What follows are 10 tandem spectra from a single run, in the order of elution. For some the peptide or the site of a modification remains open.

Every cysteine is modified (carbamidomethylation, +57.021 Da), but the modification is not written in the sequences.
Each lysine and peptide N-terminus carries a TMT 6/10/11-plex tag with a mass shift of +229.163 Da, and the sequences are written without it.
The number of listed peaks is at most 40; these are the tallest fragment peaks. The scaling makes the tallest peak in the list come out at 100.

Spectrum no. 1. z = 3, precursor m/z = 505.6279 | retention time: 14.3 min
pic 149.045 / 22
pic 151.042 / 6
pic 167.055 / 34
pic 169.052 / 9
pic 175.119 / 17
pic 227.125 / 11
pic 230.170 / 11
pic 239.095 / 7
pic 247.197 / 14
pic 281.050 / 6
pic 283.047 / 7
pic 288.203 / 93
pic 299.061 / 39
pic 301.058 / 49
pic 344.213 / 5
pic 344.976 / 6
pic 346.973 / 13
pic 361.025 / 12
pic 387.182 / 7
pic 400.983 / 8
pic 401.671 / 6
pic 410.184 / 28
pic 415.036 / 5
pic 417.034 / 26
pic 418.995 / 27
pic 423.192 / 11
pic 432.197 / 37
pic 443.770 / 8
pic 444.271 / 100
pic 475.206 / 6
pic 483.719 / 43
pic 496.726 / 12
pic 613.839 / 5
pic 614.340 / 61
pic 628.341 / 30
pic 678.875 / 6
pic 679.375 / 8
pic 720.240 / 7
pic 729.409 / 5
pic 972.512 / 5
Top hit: KNADPQDLR (strong)
Chemical formula: C59[13C]8H113N17[15N]2O20
Mass error: +0.0 ppm
Source protein: Protein RecA (recA, A0ABX6NL52)
Protein's organism: Oceanidesulfovibrio marinus
Assigned peaks: y1 = 175.119; y2 = 288.203; y5 = 628.341; b4(2+) = 444.271; b7(2+) = 614.340; cleaved tag = 230.170

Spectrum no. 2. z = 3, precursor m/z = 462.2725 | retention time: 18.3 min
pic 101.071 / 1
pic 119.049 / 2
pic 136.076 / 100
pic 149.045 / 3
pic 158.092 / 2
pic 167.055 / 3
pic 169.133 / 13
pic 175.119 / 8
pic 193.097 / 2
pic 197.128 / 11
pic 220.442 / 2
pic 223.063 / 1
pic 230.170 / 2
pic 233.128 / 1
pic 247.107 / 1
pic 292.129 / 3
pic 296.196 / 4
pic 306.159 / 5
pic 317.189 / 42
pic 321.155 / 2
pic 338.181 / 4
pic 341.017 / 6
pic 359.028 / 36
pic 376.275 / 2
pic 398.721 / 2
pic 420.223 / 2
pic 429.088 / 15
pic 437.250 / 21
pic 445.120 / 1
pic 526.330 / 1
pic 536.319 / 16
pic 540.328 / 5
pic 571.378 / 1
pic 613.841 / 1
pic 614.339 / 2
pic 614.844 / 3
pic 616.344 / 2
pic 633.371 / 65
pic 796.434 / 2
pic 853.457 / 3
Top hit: KVYTEMR (strong)
Chemical formula: C56[13C]8H107N13[15N]2O16S
Mass error: +0.5 ppm
Source protein: Flagellar motor protein MotB (DQK91_13275, A0A6P1ZF66)
Protein's organism: Oceanidesulfovibrio marinus
Assigned peaks: y1 = 175.119; y2 = 306.159; b5(2+) = 540.328; y1-NH3 = 158.092; imm. Y = 136.076; cleaved tag = 230.170

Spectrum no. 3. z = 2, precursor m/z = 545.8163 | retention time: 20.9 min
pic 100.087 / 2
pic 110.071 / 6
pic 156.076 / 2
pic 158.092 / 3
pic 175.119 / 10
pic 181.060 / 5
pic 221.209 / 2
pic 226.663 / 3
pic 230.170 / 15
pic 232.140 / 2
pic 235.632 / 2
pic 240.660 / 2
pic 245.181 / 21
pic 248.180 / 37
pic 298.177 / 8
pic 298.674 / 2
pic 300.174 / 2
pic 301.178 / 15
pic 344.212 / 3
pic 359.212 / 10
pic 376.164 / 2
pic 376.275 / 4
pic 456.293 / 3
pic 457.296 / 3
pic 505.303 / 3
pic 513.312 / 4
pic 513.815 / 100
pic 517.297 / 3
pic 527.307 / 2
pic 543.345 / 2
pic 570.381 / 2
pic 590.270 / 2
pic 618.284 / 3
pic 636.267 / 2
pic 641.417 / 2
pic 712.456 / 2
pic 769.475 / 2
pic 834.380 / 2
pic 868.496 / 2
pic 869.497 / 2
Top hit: NLIAAGM[Oxidation]R (strong)
Chemical formula: C43[13C]4H84N13[15N]O13S
Mass error: +1.2 ppm
Source protein: uroporphyrinogen-III C-methyltransferase (cobA, A0ABX6NLR4)
Protein's organism: Oceanidesulfovibrio marinus
Assigned peaks: y1 = 175.119; b1 = 344.212; b2 = 457.296; b3 = 570.381; b4 = 641.417; b5 = 712.456; b6 = 769.475; y1-NH3 = 158.092; p-CH4SO(2+) = 513.815; cleaved tag = 230.170

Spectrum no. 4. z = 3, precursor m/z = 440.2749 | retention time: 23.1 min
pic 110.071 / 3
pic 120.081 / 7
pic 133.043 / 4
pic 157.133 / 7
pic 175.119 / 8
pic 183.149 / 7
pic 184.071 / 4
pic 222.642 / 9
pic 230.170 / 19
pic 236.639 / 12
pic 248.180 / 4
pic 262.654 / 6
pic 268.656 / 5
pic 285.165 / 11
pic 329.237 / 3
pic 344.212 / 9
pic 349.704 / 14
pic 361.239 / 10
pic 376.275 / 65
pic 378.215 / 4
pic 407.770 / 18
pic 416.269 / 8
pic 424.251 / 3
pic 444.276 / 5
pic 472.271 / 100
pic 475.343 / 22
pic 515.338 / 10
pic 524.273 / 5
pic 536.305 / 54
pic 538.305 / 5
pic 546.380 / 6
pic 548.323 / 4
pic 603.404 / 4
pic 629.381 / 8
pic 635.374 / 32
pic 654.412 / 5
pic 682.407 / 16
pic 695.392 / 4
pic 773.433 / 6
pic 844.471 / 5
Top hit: VSVNSGAVK (very strong)
Chemical formula: C52[13C]8H105N13[15N]2O17
Mass error: +0.5 ppm
Source protein: Imidazole glycerol phosphate synthase subunit HisF (hisF, A0ABX6NIH8)
Protein's organism: Oceanidesulfovibrio marinus
Assigned peaks: y1 = 376.275; y2 = 475.343; y3 = 546.380; y4 = 603.404; b1 = 329.237; b2 = 416.269; b3 = 515.338; b4 = 629.381; b6 = 773.433; b7 = 844.471; cleaved tag = 230.170

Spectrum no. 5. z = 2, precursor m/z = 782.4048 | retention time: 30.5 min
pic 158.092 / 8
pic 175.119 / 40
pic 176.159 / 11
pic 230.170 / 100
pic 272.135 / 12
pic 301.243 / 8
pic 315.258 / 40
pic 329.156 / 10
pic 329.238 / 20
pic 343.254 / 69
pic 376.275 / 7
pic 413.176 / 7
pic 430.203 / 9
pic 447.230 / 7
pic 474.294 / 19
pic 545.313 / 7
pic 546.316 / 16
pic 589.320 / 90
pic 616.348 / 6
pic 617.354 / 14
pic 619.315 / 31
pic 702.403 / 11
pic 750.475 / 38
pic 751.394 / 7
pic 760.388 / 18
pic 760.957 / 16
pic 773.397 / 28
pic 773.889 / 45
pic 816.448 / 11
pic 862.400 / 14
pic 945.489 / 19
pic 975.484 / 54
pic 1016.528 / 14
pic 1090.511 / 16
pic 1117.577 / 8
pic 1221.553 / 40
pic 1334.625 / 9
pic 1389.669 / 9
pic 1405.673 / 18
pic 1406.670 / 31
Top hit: IMDINEATTGNR (very strong)
Chemical formula: C61[13C]4H111N18[15N]O23S
Mass error: +1.6 ppm
Source protein: NADH-quinone oxidoreductase subunit D (DQK91_08940, A0A6P1ZI24)
Protein's organism: Oceanidesulfovibrio marinus
Assigned peaks: y1 = 175.119; y4 = 447.230; y6 = 619.315; y8 = 862.400; y9 = 975.484; y10 = 1090.511; y11 = 1221.553; b1 = 343.254; b2 = 474.294; b3 = 589.320; b4 = 702.403; b5 = 816.448; b6 = 945.489; b7 = 1016.528; b8 = 1117.577; y1-NH3 = 158.092; y2-NH3 = 272.135; y3-NH3 = 329.156; y4-NH3 = 430.203; a1 = 315.258; p-H2O(2+) = 773.397; p-NH3(2+) = 773.889; cleaved tag = 230.170

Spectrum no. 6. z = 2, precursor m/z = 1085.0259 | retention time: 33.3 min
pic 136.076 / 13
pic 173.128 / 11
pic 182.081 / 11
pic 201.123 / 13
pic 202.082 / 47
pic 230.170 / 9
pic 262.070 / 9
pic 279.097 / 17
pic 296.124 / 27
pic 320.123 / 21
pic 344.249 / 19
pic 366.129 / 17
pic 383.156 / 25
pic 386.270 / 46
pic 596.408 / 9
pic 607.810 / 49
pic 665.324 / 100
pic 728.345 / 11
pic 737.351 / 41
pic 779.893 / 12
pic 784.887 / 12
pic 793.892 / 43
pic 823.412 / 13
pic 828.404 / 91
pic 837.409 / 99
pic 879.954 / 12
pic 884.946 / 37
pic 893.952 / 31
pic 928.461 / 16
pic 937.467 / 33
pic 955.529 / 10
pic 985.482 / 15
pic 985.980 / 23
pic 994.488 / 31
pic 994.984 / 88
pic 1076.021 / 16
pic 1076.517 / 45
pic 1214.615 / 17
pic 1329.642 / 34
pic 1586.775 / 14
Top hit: RPINMNSGDDGSLSISNY (very strong)
Chemical formula: C87[13C]4H146N25[15N]O33S
Mass error: +0.1 ppm
Source protein: Uncharacterized protein (DQK91_17765, A0A6P1ZCB2)
Protein's organism: Oceanidesulfovibrio marinus
Assigned peaks: y1 = 182.081; y2 = 296.124; y3 = 383.156; b1 = 386.270; b3 = 596.408; b6 = 955.529; b9 = 1214.615; b9(2+) = 607.810; b10 = 1329.642; b10(2+) = 665.324; b12(2+) = 737.351; b13 = 1586.775; b13(2+) = 793.892; b14(2+) = 837.409; b15(2+) = 893.952; b16(2+) = 937.467; b17(2+) = 994.488; y2-NH3 = 279.097; y3-NH3 = 366.129; b12-H2O(2+) = 728.345; b13-H2O(2+) = 784.887; b14-H2O(2+) = 828.404; b15-H2O(2+) = 884.946; b16-H2O(2+) = 928.461; b17-H2O(2+) = 985.482; b17-NH3(2+) = 985.980; p-H2O(2+) = 1076.021; p-NH3(2+) = 1076.517; internal SL-CO = 173.128; internal SL = 201.123; internal NS = 202.082; imm. Y = 136.076; cleaved tag = 230.170

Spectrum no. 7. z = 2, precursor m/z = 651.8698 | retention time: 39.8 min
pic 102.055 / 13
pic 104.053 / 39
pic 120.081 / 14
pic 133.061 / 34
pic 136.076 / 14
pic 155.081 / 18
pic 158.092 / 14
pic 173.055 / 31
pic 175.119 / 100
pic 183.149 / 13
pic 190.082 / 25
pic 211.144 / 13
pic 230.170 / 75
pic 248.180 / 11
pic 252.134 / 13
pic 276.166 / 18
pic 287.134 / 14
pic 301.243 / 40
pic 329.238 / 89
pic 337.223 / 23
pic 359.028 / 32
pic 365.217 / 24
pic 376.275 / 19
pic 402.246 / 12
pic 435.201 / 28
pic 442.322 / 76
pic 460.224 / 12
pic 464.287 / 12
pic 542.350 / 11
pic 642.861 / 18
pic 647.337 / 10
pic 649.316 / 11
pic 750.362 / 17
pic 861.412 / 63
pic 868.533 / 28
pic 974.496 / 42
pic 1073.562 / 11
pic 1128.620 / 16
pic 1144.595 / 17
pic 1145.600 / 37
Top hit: VLPLSEMER (very strong)
Chemical formula: C54[13C]4H100N13[15N]O17S
Mass error: +2.6 ppm
Assigned peaks: y1 = 175.119; y3 = 435.201; y7 = 861.412; y8 = 974.496; b1 = 329.238; b2 = 442.322; b6 = 868.533; b8 = 1128.620; y1-NH3 = 158.092; y2-NH3 = 287.134; a1 = 301.243; p-H2O(2+) = 642.861; internal LP-CO = 183.149; internal LP = 211.144; imm. E = 102.055; imm. M = 104.053; cleaved tag = 230.170

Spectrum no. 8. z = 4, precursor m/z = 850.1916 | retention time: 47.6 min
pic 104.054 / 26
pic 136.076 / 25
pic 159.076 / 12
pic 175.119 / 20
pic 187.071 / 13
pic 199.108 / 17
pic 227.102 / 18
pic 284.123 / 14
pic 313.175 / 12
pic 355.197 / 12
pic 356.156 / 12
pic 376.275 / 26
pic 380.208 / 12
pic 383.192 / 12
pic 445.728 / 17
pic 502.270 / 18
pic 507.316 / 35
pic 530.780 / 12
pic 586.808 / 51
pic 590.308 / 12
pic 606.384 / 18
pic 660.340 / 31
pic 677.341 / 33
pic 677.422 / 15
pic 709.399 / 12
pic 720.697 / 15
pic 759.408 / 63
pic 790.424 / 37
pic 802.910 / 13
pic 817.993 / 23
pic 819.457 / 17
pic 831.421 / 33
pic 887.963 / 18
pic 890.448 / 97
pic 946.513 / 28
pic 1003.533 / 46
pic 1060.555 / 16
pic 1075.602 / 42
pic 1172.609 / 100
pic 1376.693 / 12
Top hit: VFVGM[Oxidation]LHGGTGTMAGLGEQAYPTAEAVMK (moderate) or VFVGMLHGGTGTM[Oxidation]AGLGEQAYPTAEAVMK (very weak)
Source protein: Adenylosuccinate lyase (DQK91_02565, A0A6P1ZM09)
Protein's organism: Oceanidesulfovibrio marinus
Assigned peaks, taking the likeliest candidate: y1 = 376.275; y2 = 507.316; y3 = 606.384; y4 = 677.422; y8 = 1075.602; b14(2+) = 802.910; b15(2+) = 831.421; b16(2+) = 887.963; imm. M = 104.054; imm. Y = 136.076
Probably co-isolated: SEVDVMIGTGGTPEGVLSACAIR/3 at m/z 850.10, with y1 = 175.119; y5 = 590.308; b4 = 660.340; y6 = 677.341; b5 = 759.408; y7 = 790.424; b6 = 890.448; y9 = 946.513; b7 = 1003.533; b8 = 1060.555; y11 = 1172.609; b12 = 1376.693

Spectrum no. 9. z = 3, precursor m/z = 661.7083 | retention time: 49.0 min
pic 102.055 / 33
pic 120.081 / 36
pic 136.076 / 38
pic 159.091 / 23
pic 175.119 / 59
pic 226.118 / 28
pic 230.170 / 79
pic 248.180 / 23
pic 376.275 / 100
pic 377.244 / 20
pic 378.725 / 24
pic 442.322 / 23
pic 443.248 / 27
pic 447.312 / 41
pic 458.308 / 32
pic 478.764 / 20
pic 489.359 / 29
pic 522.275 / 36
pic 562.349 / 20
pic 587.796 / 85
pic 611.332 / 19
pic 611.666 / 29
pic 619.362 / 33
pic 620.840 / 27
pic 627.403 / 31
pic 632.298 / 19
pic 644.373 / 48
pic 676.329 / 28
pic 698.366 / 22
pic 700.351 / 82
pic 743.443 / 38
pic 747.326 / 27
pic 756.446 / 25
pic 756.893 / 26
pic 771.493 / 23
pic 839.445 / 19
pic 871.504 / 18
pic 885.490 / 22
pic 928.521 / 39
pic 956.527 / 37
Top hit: VIGQEEAVNAVADAVIR (very strong)
Chemical formula: C83[13C]4H148N23[15N]O28
Mass error: +1.6 ppm
Source protein: Chaperone protein ClpB (clpB, A0ABX6NDD3)
Protein's organism: Oceanidesulfovibrio marinus
Assigned peaks: y1 = 175.119; y4 = 458.308; y6 = 644.373; y7 = 743.443; y9 = 928.521; b2 = 442.322; b4 = 627.403; b5 = 756.446; b6 = 885.490; b7 = 956.527; imm. E = 102.055; cleaved tag = 230.170

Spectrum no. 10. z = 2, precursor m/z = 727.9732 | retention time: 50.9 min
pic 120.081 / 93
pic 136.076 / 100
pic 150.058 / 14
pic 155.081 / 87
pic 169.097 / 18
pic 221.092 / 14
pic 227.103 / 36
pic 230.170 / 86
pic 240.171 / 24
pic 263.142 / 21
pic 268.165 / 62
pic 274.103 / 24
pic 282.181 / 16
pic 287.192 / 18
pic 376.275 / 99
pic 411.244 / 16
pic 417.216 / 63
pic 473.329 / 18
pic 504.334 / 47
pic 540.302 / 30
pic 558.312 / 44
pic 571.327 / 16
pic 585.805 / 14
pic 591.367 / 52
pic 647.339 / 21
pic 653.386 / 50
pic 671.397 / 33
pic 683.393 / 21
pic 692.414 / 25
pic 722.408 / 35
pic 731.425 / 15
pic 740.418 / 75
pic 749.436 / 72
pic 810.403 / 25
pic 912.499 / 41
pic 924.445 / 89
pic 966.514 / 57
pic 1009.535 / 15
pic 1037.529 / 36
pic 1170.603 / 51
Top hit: GPALDLLAVK (strong)
Chemical formula: C62[13C]8H121N13[15N]2O17
Mass error: +3.1 ppm
Source protein: Response regulator (DQK91_03900, A0A6P1ZL44)
Protein's organism: Oceanidesulfovibrio marinus
Assigned peaks: y1 = 376.275; b1 = 287.192; b5 = 683.393; cleaved tag = 230.170
Probably co-isolated: FYISPEFGVYGTSQK/3 at m/z 727.73, with y2 = 504.334; b2 = 540.302; y3 = 591.367; b3 = 653.386; y4 = 692.414; b4 = 740.418; y5 = 749.436; y6 = 912.499; b6 = 966.514; b8 = 1170.603

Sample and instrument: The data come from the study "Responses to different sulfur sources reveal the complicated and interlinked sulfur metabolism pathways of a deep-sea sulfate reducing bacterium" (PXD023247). Taxon: Oceanidesulfovibrio marinus. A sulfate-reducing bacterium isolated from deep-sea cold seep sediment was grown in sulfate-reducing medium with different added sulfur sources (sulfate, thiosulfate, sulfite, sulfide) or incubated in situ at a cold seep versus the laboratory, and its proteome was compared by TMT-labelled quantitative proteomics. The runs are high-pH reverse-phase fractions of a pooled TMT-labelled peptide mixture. Recorded for this sample: run type: fraction series; strain: CS1; material: cells. The protein sample was treated with trypsin for digestion. Tandem mass spectra were obtained on Q Exactive Plus by means of HCD fragmentation.